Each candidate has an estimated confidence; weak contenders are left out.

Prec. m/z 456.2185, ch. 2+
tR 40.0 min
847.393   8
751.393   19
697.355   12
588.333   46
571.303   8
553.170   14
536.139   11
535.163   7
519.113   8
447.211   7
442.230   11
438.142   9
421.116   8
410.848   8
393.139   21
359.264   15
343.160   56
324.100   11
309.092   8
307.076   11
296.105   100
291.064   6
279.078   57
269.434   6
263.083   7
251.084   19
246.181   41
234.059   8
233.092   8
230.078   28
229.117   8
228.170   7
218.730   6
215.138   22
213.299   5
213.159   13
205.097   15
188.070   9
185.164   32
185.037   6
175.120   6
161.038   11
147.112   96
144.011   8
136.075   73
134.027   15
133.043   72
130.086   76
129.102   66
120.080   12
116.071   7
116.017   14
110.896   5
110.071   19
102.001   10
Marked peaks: 147.11 y1 +K, 246.18 y2 +V, 359.26 y3 +L, 588.33 y5 +ND, 751.39 y6 +Y, 324.10 b2 +C[Carbamidomethyl]Y, 438.14 b3 +N, 553.17 b4 +D, 129.10 y1-H2O, 130.09 y1-NH3, 228.17 y2-H2O, 571.30 y5-NH3, 421.12 b3-NH3, 535.16 b4-H2O, 536.14 b4-NH3, 133.04 a1, 296.11 a2, 447.21 parent-H2O²⁺, 185.16 int(LV-CO), 213.16 int(LV), 229.12 int(DL), 230.08 int(ND), 343.16 int(NDL), 393.14 int(YND), 442.23 int(NDLV), 136.08 imm Y
Shortlist: {"C[Carbamidomethyl]YNDLVK": "near certain, 99%"}
Mods: carbamidomethylation on C1; Molecular formula: C39H62N10O13S; Intensity explained: 72%; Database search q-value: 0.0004; Order taken from the database: none

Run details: Sample from Saccharomycopsis capsularis. The study asks whether the tRNA-Leu(CAG) gene retained in Saccharomycopsis yeasts is used in translation, which would give Leu at CUG codons instead of the usual Ser. This dataset holds proteomes of sporulating Saccharomycopsis capsularis strain CBS7262 cells, analysed as fractionated peptides or whole cell lysate, to check the amino acid decoded at CUG sites. Peptides were produced with trypsin as the protease. Instrument: Q Exactive, HCD.